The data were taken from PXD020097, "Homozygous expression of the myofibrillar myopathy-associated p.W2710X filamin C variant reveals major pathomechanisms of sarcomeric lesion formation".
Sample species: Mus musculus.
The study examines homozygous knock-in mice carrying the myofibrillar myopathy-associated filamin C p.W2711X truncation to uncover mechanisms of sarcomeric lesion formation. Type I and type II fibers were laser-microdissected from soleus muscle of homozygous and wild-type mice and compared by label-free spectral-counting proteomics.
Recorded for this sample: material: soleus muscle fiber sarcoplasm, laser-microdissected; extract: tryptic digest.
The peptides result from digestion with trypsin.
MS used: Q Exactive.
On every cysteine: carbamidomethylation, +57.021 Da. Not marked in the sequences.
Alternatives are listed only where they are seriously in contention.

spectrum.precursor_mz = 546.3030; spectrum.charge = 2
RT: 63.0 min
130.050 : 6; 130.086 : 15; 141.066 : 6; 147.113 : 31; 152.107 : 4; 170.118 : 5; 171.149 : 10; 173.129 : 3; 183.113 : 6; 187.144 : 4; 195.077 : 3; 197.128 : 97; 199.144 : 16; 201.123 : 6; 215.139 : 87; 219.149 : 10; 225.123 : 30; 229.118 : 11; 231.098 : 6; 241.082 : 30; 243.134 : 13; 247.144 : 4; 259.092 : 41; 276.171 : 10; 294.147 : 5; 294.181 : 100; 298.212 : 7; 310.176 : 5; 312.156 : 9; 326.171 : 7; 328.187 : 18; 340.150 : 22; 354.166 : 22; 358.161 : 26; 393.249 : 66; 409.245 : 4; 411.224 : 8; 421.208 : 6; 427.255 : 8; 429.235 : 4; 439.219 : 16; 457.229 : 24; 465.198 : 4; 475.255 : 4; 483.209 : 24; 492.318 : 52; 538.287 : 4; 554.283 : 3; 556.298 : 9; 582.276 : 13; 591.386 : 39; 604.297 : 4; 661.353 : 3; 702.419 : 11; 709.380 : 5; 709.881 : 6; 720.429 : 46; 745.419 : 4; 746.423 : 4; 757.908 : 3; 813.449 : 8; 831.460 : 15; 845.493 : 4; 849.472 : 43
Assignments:
ion	m/z
y1-NH3	130.09
y1	147.11
internal VV-CO	171.15
internal VV	199.14
internal EV-CO	201.12
a2	215.14
internal VF-CO	219.15
b2-H2O	225.12
internal EV	229.12
internal EE-CO	231.10
internal EE-H2O	241.08
b2	243.13
internal VF	247.14
internal EE	259.09
y2-H2O	276.17
y2	294.18
internal VVV	298.21
internal EVV-H2O	310.18
internal EVV	328.19
internal EEV-H2O	340.15
b3-H2O	354.17
internal EEV	358.16
y3	393.25
internal EVVV	427.26
internal EEVV	457.23
b4-H2O	483.21
y4	492.32
b5-H2O	582.28
y5	591.39
y6-H2O	702.42
y6	720.43
y7-H2O	831.46
y7	849.47
Assignment: ELEEVVVFK [99%]
Formula: C51H82N10O16
Calculated monoisotopic mass: 1090.5910 Da
Error: +0.4 ppm
Species: Mus musculus
Residues the ladder does not order: E1-L2